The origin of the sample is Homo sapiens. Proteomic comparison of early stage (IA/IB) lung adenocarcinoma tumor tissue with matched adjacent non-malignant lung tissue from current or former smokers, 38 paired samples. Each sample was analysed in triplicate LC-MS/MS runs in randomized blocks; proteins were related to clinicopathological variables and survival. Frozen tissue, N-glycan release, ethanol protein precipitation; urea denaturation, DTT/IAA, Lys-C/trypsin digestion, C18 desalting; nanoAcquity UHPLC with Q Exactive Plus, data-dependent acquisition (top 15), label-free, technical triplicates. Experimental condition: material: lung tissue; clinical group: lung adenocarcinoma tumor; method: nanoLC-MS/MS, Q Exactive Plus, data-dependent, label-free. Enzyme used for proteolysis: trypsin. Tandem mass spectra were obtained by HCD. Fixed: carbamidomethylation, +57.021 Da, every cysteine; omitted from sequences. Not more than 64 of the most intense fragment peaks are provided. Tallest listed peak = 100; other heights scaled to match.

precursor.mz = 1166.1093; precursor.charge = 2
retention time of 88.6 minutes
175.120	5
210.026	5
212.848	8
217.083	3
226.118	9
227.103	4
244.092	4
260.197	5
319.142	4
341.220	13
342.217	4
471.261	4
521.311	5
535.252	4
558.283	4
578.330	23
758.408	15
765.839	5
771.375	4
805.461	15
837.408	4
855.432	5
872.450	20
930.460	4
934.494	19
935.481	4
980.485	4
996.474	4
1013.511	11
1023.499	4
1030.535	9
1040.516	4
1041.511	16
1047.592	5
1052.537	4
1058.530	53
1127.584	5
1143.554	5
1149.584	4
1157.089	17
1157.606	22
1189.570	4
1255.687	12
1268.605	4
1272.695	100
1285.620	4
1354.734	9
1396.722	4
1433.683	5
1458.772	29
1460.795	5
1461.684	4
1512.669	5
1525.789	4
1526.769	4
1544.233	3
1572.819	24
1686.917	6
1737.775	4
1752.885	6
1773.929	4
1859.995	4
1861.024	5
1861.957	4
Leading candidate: KVNESSLNWPQLENIGNFIK selected as M+1
Probability correct: 0.90
Chemical formula: C105H164N28O32
Monoisotopic mass: 2329.2066 Da
Cleavages seen: 12 of 19
Species: Homo sapiens
Peak annotations: 217.083: int. ES | 226.118: int. PQ | 244.092: int. NE | 260.197: y2 | 319.142: int. GNF | 342.217: b3 | 471.261: b4 | 521.311: y4 | 558.283: b5 | 578.330: y5 | 758.408: b7 | 805.461: y7 | 855.432: b8-NH3 | 872.450: b8 | 934.494: y8 | 1030.535: a9 | 1040.516: b9-H2O | 1041.511: b9-NH3 | 1047.592: y9 | 1058.530: b9 | 1157.089: precursor-NH3++ | 1255.687: y11-NH3 | 1272.695: y11 | 1396.722: b12 | 1458.772: y12 | 1525.789: b13 | 1572.819: y13 | 1752.885: b15 | 1859.995: y16